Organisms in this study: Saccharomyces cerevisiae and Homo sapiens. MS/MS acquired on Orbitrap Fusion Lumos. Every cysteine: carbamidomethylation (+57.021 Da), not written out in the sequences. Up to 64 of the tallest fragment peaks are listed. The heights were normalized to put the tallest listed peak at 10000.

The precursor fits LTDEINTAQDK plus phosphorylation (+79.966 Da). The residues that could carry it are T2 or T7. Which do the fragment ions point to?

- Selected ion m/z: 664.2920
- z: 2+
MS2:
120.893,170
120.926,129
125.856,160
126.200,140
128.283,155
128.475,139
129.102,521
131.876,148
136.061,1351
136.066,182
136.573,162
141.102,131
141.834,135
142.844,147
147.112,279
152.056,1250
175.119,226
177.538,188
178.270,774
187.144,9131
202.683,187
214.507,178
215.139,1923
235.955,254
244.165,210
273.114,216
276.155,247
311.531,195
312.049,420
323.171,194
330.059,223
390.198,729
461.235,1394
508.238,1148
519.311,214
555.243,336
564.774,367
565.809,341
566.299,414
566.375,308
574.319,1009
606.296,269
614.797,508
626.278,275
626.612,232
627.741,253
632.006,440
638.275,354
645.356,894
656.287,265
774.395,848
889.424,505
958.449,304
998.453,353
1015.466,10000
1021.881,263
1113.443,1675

b2+ at 215.139 and y9+ at 1113.443 can be explained by T7 but not by T2. It is on T7, making the peptide LTDEINT[+79.9663]AQDK.

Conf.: 0.99
Peak identities:
129.102: y1-H2O+
147.112: y1+
187.144: a2+
215.139: b2+
390.198: y3+
461.235: y4+
508.238: y9-H3PO4++
1015.466: y9-H3PO4+
1113.443: y9+